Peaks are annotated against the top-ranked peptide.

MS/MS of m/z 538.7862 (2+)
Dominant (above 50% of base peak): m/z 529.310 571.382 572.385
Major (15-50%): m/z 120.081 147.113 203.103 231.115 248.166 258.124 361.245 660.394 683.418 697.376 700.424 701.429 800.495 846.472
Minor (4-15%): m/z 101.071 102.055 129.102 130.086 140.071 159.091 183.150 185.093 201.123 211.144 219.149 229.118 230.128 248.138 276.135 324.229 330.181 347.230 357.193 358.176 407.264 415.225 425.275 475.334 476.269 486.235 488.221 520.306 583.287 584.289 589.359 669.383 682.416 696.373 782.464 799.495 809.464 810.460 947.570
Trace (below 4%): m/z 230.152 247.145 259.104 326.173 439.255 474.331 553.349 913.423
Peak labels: immonium E = 102.055, y1-H2O+ = 129.102, y1-NH3+ = 130.086, y1+ = 147.113, immonium W = 159.091, a2+ = 203.103, y4-NH3++ = 230.128, y3+ = 347.230, y7-NH3++ = 415.225, y4+ = 476.269, b5-H2O+ = 583.287, y5+ = 589.359, y6+ = 660.394, y7+ = 846.472
Rank 1: TEWAIETVK (confidence 98%)
Mods: none
Formula: C49H77N11O16
Precursor error: +2.7 ppm
Matched intensity: 21%
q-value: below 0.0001
Protein match: Xylose isomerase domain-containing protein TIM barrel (Celly_1663, F0RAT1)
Residues: 113-121
Order taken from the database: T1-E2, T7-V8
Another precursor seems to contribute: QFVEPLITK (2+), giving b2+ = 276.135, y3+ = 361.245, y4+ = 474.331, y5+ = 571.382, y6+ = 700.424, y7+ = 799.495

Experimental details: Organisms in this study: Cellulophaga lytica and Pseudosulfitobacter pseudonitzschiae. Conditions of this sample: material: cells from agar colonies; medium: RMAR agar (1.2% agar). Proteins were digested with trypsin. Instrument: Orbitrap Exploris 480; fragmentation: HCD.